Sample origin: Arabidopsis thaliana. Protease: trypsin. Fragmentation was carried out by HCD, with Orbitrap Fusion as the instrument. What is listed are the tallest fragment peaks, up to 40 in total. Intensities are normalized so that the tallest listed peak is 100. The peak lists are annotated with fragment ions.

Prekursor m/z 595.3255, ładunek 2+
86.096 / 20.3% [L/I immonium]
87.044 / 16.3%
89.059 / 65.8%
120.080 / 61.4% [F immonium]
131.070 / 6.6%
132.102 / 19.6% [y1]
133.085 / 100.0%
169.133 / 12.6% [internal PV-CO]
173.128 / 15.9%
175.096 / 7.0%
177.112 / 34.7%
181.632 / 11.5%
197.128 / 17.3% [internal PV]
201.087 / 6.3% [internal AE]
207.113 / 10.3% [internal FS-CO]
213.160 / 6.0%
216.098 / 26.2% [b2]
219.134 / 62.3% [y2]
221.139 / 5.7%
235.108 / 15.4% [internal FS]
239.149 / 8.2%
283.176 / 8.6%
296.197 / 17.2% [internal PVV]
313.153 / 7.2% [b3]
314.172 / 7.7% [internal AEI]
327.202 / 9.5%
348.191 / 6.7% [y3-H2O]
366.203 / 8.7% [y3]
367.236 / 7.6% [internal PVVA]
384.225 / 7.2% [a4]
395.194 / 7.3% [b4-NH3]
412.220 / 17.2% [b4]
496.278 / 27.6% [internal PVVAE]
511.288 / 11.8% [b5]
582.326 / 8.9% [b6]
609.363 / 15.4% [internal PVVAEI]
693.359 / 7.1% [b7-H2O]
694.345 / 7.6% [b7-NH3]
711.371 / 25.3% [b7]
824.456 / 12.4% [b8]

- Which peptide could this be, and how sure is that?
  - TNPVVAEIFSL: 99%

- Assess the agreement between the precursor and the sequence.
  Against the calculated m/z of 595.3268, the error is -2.2 ppm.

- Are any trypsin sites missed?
  There are none.

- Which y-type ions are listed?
  y1, y2 and y3.

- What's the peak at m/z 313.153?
  The ion b3 gives the peak at m/z 313.153; it corresponds to the first 3 residues (TNP), charge 1+.